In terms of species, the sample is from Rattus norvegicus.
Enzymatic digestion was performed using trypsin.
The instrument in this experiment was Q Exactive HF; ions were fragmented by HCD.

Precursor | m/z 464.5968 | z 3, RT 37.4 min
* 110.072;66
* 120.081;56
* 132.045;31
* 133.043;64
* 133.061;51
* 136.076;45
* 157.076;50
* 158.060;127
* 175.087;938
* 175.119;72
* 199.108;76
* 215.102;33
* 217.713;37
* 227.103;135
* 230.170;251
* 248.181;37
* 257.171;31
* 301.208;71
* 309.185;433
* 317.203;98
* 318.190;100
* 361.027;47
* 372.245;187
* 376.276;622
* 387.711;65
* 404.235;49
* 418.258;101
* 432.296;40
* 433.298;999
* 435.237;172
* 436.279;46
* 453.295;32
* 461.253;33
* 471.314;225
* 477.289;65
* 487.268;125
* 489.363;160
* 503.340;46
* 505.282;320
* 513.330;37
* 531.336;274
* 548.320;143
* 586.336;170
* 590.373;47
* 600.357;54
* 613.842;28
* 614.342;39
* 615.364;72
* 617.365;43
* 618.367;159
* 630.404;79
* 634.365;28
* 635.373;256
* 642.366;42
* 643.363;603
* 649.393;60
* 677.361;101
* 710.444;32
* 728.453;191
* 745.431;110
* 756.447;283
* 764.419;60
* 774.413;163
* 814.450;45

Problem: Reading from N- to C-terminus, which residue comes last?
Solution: Arginine, written R.

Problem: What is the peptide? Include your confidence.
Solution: {"[TMT6plex]-SSTLPELPYR": 0.99}

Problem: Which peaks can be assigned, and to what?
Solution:
* 136.076 = imm. Y
* 175.119 = y1+
* 230.170 = intact tag
* 317.203 = b1+
* 387.711 = y6++
* 404.235 = b2+
* 435.237 = y3+
* 477.289 = a3+
* 487.268 = b3-H2O+
* 505.282 = b3+
* 548.320 = y4+
* 590.373 = a4+
* 600.357 = b4-H2O+
* 618.367 = b4+
* 677.361 = y5+
* 774.413 = y6+

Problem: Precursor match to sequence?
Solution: m/z (calc) = 464.5959; error = +1.9 ppm.

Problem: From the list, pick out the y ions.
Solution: y1, y3, y4, y5 and y6.

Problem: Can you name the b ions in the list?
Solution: b1, b2, b3 and b4.